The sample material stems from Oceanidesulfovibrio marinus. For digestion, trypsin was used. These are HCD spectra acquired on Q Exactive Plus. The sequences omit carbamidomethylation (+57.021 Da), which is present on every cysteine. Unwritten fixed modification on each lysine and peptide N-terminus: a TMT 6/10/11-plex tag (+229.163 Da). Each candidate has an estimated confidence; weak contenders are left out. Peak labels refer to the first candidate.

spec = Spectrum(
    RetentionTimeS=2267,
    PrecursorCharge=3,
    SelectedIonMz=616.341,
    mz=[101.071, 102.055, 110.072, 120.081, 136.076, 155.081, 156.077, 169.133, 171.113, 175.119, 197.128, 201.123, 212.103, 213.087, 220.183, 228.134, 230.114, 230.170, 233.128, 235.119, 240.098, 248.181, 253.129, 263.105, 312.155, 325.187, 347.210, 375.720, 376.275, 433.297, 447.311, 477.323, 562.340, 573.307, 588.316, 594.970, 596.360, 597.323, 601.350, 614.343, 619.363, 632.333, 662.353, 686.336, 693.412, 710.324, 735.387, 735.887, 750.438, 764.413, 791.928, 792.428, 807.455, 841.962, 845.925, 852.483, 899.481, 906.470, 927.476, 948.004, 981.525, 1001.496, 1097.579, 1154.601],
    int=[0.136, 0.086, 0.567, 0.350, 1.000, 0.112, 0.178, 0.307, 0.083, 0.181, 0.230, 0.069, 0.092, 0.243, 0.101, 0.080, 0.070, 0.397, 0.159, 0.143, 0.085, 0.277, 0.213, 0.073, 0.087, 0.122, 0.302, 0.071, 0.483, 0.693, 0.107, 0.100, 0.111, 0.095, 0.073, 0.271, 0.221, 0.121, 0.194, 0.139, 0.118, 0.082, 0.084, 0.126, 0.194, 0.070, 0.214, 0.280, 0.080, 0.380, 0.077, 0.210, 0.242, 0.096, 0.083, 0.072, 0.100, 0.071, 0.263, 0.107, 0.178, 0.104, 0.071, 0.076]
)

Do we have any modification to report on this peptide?
No.

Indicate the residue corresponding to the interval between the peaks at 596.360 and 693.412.
The residue matching the gap of 97.052 is proline (P), residue mass 97.053.

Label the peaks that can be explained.
y1 +K 376.275
y2 +G 433.297
y3 +Y 596.360
y4 +P 693.412
y4^2 347.210
y5 +G 750.438
y5^2 375.720
y6 +G 807.455
b5 601.350
b6 +Y 764.413
b7 +Y 927.476
b9 +LG 1097.579
b10 +G 1154.601
a7 899.481
int GGP 212.103
int LGG 228.134
int LGGP 325.187
immonium Y 136.076
intact tag 230.170

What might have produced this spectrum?
VGASGYYLGGPYGK
Confidence: very strong
Next best: -

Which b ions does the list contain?
b5, b6, b7, b9 and b10.

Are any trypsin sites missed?
No, none.

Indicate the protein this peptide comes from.
DegT/DnrJ/EryC1/StrS family aminotransferase (E8L03_14870, A0ABX6NJ23), residues 27 to 40.